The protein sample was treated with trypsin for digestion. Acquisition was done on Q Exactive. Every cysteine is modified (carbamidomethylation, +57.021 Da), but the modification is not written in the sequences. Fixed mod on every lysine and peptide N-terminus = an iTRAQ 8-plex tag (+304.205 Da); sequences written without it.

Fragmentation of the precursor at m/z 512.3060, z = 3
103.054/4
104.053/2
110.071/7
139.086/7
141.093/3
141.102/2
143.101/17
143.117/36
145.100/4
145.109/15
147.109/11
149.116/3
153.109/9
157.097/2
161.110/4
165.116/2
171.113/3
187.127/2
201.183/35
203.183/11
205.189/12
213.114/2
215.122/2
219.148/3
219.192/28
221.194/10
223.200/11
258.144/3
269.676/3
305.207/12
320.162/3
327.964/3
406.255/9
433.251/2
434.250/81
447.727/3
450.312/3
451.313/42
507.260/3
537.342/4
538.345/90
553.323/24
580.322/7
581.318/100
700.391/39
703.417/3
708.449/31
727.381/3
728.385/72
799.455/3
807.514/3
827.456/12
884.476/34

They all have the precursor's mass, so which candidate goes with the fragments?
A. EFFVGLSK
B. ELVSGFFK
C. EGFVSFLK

A: EFFVGLSK.

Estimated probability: 99%
Fragment assignments: 143.117 [GL-CO internal], 157.097 [VG internal], 171.113 [GL internal], 258.144 [GLS internal], 269.676 [y2++], 406.255 [a1], 434.250 [b1], 451.313 [y1], 538.345 [y2], 553.323 [a2], 581.318 [b2], 700.391 [a3], 708.449 [y4], 728.385 [b3], 799.455 [a4], 807.514 [y5], 827.456 [b4], 884.476 [b5]